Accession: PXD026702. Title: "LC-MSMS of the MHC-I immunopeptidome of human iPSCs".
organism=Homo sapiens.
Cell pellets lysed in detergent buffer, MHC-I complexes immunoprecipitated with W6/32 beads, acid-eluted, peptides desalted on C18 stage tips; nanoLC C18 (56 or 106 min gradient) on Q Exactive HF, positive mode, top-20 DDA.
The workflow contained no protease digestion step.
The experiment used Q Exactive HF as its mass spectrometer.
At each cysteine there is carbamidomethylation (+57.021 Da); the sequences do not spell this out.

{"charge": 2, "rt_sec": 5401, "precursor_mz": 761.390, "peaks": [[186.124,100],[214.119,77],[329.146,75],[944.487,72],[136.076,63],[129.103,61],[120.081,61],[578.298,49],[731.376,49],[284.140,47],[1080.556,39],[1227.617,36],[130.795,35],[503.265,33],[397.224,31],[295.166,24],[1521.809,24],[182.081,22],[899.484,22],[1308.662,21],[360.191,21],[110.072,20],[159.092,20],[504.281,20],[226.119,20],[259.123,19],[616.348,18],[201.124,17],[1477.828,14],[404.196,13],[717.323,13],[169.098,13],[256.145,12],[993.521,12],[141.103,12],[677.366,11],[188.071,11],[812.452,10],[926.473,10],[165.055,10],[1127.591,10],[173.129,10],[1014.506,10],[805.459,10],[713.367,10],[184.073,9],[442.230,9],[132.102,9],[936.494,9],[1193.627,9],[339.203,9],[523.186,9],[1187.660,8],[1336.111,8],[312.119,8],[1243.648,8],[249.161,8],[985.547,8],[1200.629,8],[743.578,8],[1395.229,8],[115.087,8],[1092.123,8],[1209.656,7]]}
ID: NVDISGMKVPWLY (confidence 0.99)
Chemical formula: C71H108N16O19S
Calculated mass: 1520.7697 Da
Share of listed intensity explained: 56%
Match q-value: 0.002
Order taken from the database: N1-V2, P10-W11
Ion assignments:
| m/z | ion |
|---|---|
| 136.076 | imm Y |
| 159.092 | imm W |
| 173.129 | int(IS-CO) |
| 182.081 | y1 |
| 186.124 | a2 |
| 201.124 | int(IS) |
| 214.119 | b2 |
| 256.145 | int(PW-CO) |
| 284.140 | int(PW) |
| 295.166 | y2 |
| 312.119 | b3-NH3 |
| 329.146 | b3 |
| 397.224 | int(PWL) |
| 404.196 | int(SGMK) |
| 442.230 | b4 |
| 578.298 | y4 |
| 677.366 | y5 |
| 717.323 | b7 |
| 805.459 | y6 |
| 926.473 | b9-H2O |
| 936.494 | y7 |
| 944.487 | b9 |
| 993.521 | y8 |
| 1080.556 | y9 |
| 1227.617 | b11 |
| 1308.662 | y11 |